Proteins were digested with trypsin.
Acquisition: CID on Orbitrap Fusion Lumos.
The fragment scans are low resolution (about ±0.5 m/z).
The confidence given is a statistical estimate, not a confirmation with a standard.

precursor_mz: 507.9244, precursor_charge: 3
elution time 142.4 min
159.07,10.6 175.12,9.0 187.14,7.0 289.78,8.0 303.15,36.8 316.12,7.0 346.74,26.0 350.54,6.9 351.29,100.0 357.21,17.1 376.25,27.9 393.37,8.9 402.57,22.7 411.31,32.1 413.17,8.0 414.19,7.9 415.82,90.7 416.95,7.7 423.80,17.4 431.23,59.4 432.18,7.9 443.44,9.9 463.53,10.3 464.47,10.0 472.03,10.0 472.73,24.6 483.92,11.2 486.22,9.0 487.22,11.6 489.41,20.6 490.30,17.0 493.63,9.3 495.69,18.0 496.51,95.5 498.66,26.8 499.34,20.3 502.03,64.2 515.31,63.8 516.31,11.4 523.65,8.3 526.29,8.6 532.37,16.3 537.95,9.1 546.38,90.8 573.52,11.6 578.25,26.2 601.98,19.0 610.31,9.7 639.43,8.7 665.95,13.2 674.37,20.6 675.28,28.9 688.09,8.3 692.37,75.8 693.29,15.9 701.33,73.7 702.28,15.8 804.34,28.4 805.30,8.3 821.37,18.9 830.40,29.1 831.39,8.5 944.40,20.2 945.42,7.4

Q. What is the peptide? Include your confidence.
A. [TMT6plex]-ADVWENFQQR (99%)

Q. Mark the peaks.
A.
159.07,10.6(imm. W) 175.12,9.0(y1) 187.14,7.0(?) 289.78,8.0(y4++) 303.15,36.8(y2) 316.12,7.0(?) 346.74,26.0(y5++) 350.54,6.9(?) 351.29,100.0(b4++) 357.21,17.1(?) 376.25,27.9(?) 393.37,8.9(?) 402.57,22.7(?) 411.31,32.1(y6++) 413.17,8.0(y3-H2O) 414.19,7.9(?) 415.82,90.7(b5++) 416.95,7.7(?) 423.80,17.4(?) 431.23,59.4(y3) 432.18,7.9(y3 isotope) 443.44,9.9(?) 463.53,10.3(?) 464.47,10.0(?) 472.03,10.0(?) 472.73,24.6(b6++) 483.92,11.2(?) 486.22,9.0(?) 487.22,11.6(a3) 489.41,20.6(?) 490.30,17.0(?) 493.63,9.3(?) 495.69,18.0(?) 496.51,95.5(?) 498.66,26.8(?) 499.34,20.3(?) 502.03,64.2(prec-H2O+++) 515.31,63.8(b3) 516.31,11.4(b3 isotope) 523.65,8.3(?) 526.29,8.6(?) 532.37,16.3(?) 537.95,9.1(?) 546.38,90.8(b7++) 573.52,11.6(?) 578.25,26.2(y4) 601.98,19.0(?) 610.31,9.7(b8++) 639.43,8.7(?) 665.95,13.2(?) 674.37,20.6(b9++) 675.28,28.9(y5-NH3) 688.09,8.3(?) 692.37,75.8(y5) 693.29,15.9(y5 isotope) 701.33,73.7(b4) 702.28,15.8(b4 isotope) 804.34,28.4(y6-NH3) 805.30,8.3(y6-NH3 isotope) 821.37,18.9(y6) 830.40,29.1(b5) 831.39,8.5(b5 isotope) 944.40,20.2(b6) 945.42,7.4(b6 isotope)

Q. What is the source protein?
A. Long-chain fatty acid transport protein 5 (Slc27a5, Q9ES38), residues 413 to 422.

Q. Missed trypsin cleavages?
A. Missed cleavages: none.

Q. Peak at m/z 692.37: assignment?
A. m/z 692.37: y5, the last 5 residues (NFQQR), charge 1+.